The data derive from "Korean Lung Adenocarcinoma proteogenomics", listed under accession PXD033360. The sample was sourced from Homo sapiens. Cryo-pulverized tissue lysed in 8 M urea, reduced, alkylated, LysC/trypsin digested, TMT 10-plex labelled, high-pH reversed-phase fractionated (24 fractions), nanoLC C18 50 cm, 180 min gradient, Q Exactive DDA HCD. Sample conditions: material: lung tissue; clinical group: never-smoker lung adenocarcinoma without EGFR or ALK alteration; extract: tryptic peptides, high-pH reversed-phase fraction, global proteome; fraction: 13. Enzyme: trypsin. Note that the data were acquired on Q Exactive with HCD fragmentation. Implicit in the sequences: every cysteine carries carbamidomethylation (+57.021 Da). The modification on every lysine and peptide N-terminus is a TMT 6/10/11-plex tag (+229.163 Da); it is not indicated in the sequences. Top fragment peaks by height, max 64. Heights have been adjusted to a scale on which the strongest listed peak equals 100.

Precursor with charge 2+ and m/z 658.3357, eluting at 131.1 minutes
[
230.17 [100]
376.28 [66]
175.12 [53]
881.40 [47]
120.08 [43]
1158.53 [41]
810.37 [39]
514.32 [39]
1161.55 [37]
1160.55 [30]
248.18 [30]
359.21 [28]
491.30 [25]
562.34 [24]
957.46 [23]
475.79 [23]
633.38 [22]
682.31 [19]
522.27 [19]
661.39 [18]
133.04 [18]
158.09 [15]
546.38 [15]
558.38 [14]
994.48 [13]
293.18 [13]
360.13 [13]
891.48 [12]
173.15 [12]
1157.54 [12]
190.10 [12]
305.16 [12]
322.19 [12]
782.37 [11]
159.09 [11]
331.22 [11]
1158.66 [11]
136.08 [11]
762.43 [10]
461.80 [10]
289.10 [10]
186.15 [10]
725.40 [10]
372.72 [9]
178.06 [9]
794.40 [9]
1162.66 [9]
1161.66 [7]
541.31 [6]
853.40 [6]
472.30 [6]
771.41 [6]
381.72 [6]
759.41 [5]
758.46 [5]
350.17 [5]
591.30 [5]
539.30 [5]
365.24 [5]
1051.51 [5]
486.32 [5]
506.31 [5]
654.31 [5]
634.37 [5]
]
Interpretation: EYCQAIFR, probability 0.99
Modifications: only the fixed ones
Molecular formula: C56[13C]4H91N14[15N]O16S
Precursor error: -1.9 ppm
Share of listed intensity explained: 45%
Bond coverage: 7 of 7
Neutral mass: 1314.657 Da
Annotation: 175.12 (y1) | 322.19 (y2) | 506.31 (y4) | 634.37 (y5) | 794.40 (y6) | 957.46 (y7) | 359.21 (b1) | 522.27 (b2) | 682.31 (b3) | 810.37 (b4) | 881.40 (b5) | 994.48 (b6) | 158.09 (y1-NH3) | 305.16 (y2-NH3) | 331.22 (a1) | 654.31 (a3) | 782.37 (a4) | 853.40 (a5) | 360.13 (int(CQA)) | 120.08 (imm F) | 133.04 (imm C(cam)) | 136.08 (imm Y) | 230.17 (cleaved tag)